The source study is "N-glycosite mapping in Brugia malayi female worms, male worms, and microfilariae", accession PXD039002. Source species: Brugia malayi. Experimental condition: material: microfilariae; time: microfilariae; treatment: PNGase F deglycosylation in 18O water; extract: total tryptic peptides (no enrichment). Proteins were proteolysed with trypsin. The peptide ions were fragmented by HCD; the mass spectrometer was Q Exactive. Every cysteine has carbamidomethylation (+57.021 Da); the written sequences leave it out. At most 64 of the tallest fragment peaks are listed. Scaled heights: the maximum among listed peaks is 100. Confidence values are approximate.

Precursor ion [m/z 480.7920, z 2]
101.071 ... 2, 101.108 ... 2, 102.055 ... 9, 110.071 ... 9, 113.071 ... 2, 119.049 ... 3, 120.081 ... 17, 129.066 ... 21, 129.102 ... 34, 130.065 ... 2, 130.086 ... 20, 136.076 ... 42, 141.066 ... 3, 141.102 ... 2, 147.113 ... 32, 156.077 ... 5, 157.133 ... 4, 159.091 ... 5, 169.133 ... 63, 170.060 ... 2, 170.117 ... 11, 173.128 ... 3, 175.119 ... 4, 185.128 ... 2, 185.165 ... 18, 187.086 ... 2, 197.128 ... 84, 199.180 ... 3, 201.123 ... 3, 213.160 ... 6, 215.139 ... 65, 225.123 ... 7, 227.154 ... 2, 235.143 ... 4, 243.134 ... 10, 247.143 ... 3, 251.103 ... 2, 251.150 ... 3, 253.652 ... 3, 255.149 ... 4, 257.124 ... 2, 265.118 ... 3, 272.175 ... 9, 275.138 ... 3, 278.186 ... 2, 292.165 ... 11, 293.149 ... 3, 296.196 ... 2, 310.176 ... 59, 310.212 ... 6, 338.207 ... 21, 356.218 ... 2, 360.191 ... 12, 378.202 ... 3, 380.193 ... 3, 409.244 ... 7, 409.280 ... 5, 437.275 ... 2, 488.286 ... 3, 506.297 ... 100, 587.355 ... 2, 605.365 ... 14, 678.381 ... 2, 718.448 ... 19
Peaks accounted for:
147.113: y1 +K
310.176: y2 +Y
409.244: y3 +V
506.297: y4 +P
253.652: y4^2+
605.365: y5 +V
718.448: y6 +L
243.134: b2 +EI
356.218: b3 +L
129.102: y1-H2O
130.086: y1-NH3
292.165: y2-H2O
293.149: y2-NH3
488.286: y4-H2O
225.123: b2-H2O
338.207: b3-H2O
437.275: b4-H2O
102.055: a1
215.139: a2
169.133: VP-CO internal
185.165: LV-CO internal
197.128: VP internal
213.160: LV internal
296.196: VPV internal
310.212: LVP internal
360.191: PVY internal
409.280: LVPV internal
101.108: immonium K
136.076: immonium Y
Ranked matches:
- EILVPVYK (0.99)
PTMs: none
Elemental formula: C47H77N9O12
Calculated mass: 959.5692 Da
Precursor mass error: +0.3 ppm
Precursor neutral mass: 959.569 Da
Residues the ladder does not order: E1-I2